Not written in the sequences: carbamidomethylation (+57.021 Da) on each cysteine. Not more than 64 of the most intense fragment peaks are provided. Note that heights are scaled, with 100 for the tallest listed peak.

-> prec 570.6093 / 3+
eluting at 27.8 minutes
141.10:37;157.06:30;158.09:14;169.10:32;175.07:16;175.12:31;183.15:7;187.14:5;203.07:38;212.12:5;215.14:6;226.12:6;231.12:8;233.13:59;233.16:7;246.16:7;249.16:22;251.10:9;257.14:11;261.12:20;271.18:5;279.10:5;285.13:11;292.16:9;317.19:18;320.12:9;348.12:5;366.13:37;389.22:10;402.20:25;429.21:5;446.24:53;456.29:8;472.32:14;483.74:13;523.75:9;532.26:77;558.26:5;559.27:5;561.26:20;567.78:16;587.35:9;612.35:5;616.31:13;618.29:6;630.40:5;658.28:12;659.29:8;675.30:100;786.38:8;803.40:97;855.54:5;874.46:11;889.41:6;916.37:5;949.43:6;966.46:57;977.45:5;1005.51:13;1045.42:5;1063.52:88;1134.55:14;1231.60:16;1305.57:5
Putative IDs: {"SDYLPAPYKNDEAAR": "99%"}
Elemental formula: C75H112N20O26
Precursor mass error: +0.2 ppm
Bond coverage: 13 of 14
Taxon: Madurella mycetomatis
Precursor neutral mass: 1708.806 Da
Ions assigned: 175.12 (y1) | 246.16 (y2) | 317.19 (y3) | 446.24 (y4) | 561.26 (y5) | 675.30 (y6) | 803.40 (y7) | 402.20 (y7^2) | 966.46 (y8) | 483.74 (y8^2) | 1063.52 (y9) | 532.26 (y9^2) | 1134.55 (y10) | 567.78 (y10^2) | 1231.60 (y11) | 616.31 (y11^2) | 203.07 (b2) | 366.13 (b3) | 158.09 (y1-NH3) | 658.28 (y6-NH3) | 786.38 (y7-NH3) | 949.43 (y8-NH3) | 523.75 (y9-NH3^2) | 348.12 (b3-H2O) | 558.26 (b5-H2O) | 889.41 (b8-H2O) | 175.07 (a2) | 141.10 (internal PA-CO) | 169.10 (internal PA) | 233.13 (internal PY-CO) | 251.10 (internal DY-CO) | 261.12 (internal PY) | 279.10 (internal DY) | 292.16 (internal YK) | 389.22 (internal PYK) | 429.21 (internal PAPY) | 618.29 (internal PYKND)

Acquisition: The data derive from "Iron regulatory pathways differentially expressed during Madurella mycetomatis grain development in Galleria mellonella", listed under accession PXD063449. The sample derives from Madurella mycetomatis. Sample details: strain: MM55; material: mycelia; treatment: iron limitation; time: 7 days; medium: iron-deplete yeast nitrogen base with glucose and glutamine, pH 6.5; extract: SDS lysate, FASP tryptic digest. Protease used: trypsin. Instrument: Q Exactive (fragmentation by HCD).